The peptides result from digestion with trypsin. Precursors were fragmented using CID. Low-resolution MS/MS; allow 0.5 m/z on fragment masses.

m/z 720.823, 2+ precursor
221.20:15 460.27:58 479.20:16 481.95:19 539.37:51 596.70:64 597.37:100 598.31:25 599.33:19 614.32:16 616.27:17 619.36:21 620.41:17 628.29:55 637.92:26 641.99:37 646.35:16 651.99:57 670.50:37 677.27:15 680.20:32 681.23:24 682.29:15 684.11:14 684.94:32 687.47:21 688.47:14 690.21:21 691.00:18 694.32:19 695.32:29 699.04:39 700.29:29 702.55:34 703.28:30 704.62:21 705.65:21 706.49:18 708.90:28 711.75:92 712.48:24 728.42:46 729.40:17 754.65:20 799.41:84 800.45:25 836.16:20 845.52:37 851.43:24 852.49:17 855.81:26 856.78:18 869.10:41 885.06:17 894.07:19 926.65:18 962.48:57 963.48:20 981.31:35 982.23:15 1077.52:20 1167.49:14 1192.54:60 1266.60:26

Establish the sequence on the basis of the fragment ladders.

A neutral mass of 1439.631 Da follows from the precursor at m/z 720.823 with charge 2+.

The y ions, taken from the C-terminus, build up from water plus a proton (19.018):
y(n) 460.27: +441.25 = unidentified residues
y(n) 597.37: +137.10 = H
y(n) 728.42: +131.05 = M
y(n) 799.41: +70.99 = A
y(n) 962.48: +163.07 = Y
y(n) 1077.52: +115.04 = D
y(n) 1192.54: +115.02 = D
MH+ - last y ion: 248.10 = a gap that may be F + T, or M(+15.99) + T (this step gives no order)

b ladder, read from the N-terminal end, beginning with a proton (1.007):
b(n) 479.20: +478.19 = unidentified residues
b(n) 981.31: +502.11 = unidentified residues
b(n) 1167.49: +186.18 = W
b(n) 1266.60: +99.11 = V
The last b ion falls 156.03 short of MH+ minus water, which corresponds to R

Combined: [248.10]DDYAMHWVR. These steps give only the mass of each gap.

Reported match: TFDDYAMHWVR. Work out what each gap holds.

248.10 Da is TF, whose residues add up to 248.116.
Its calculated mass is 1439.629 Da, and the precursor gives 1439.631.

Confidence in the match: 99%
Fragment annotation:
y(3): 460.27
y(4): 597.37
y(5): 728.42
y(6): 799.41
y(7): 962.48
y(7)^2: 481.95
y(8): 1077.52
y(8)^2: 539.37
y(9): 1192.54
y(9)^2: 596.70
y(10)^2: 670.50
b(4): 479.20
b(8): 981.31
b(9): 1167.49
b(10): 1266.60
b(6)-H2O: 695.32
a(2): 221.20
parent-H2O^2: 711.75
y(4)+i: 598.31
y(5)+i: 729.40
y(6)+i: 800.45
y(7)+i: 963.48
b(8)+i: 982.23